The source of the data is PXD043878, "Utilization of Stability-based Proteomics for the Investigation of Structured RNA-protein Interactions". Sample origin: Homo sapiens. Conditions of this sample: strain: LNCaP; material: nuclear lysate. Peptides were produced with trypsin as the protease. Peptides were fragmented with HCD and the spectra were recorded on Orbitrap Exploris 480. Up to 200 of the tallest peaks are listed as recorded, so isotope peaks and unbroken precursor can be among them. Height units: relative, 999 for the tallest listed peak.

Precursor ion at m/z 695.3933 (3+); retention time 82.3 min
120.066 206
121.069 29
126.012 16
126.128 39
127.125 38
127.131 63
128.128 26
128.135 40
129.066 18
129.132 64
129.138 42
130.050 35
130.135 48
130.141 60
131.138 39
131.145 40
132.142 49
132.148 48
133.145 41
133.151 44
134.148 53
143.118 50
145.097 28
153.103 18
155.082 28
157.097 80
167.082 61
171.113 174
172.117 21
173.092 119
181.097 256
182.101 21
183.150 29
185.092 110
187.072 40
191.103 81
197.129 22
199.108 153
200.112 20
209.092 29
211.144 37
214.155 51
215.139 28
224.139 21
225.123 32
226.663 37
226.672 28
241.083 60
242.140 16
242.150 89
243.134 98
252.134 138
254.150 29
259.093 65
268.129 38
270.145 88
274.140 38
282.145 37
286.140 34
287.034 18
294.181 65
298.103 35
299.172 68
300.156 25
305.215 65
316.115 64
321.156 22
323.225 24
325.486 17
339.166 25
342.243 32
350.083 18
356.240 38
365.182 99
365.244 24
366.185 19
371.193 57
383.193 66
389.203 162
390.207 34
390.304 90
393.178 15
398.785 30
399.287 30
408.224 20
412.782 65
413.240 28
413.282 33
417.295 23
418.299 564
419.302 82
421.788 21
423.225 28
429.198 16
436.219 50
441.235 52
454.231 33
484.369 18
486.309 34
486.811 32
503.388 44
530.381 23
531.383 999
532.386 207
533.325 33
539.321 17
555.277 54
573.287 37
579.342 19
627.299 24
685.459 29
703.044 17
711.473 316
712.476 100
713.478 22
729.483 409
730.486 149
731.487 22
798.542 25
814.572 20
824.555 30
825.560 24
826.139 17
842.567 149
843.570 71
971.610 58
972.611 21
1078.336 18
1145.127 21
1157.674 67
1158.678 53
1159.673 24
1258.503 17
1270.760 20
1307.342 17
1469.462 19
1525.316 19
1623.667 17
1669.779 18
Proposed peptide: (tmtpro)-IIPTLEEGLQLPSPTAT, probability 0.99
Explained intensity: 84% | Source protein: Heterogeneous nuclear ribonucleoprotein K (HNRNPK, P61978) | Location: 104-120 | Peptide ends: one end was not made by the enzyme
Peak assignments: 120.066 y1; 121.069 y1 isotope; 126.128 reporter; 127.125 reporter; 127.131 reporter; 128.128 reporter; 128.135 reporter; 129.132 reporter; 129.138 reporter; 130.135 reporter; 130.141 reporter; 131.138 reporter; 131.145 reporter; 132.142 reporter; 132.148 reporter; 133.145 reporter; 133.151 reporter; 134.148 reporter; 143.118 GL-CO internal; 157.097 PS-CO internal; 167.082 PS-H2O internal; 171.113 GL internal; 172.117 GL internal isotope; 173.092 y2-H2O; 181.097 PT-H2O internal; 182.101 PT-H2O internal isotope; 183.150 IP-CO internal; 185.092 PS internal; 187.072 EG internal; 191.103 y2; 197.129 TL-H2O internal; 199.108 PT internal; 200.112 PT internal isotope; 211.144 IP internal; 214.155 LQ-CO internal; 215.139 TL internal; 225.123 LE-H2O internal; 241.083 EE-H2O internal; 242.150 LQ internal; 243.134 LE internal; 252.134 PTA-H2O internal; 259.093 EE internal; 268.129 SPT-H2O internal; 270.145 PTA internal; 274.140 y3-H2O; 282.145 PSP internal; 286.140 SPT internal; 298.103 EEG-H2O internal; 299.172 GLQ internal; 300.156 EGL internal; 305.215 whole tag; 316.115 EEG internal; 371.193 y4-H2O; 383.193 PSPT internal; 389.203 y4; 390.207 y4 isotope; 390.304 a1; 418.299 b1; 419.302 b1 isotope; 429.198 LEEG internal; 441.235 PTLE internal; 454.231 PSPTA internal; 503.388 a2; 531.383 b2; 532.386 b2 isotope; 555.277 y6-H2O; 573.287 y6; 627.299 PTLEEG internal; 711.473 b4-H2O; 712.476 b4-H2O isotope; 713.478 b4-H2O 2nd isotope; 729.483 b4; 730.486 b4 isotope; 731.487 b4 2nd isotope; 814.572 a5; 824.555 b5-H2O; 825.560 b5-H2O isotope; 842.567 b5; 843.570 b5 isotope; 971.610 b6; 972.611 b6 isotope; 1157.674 b8; 1158.678 b8 isotope; 1159.673 b8 2nd isotope; 1270.760 b9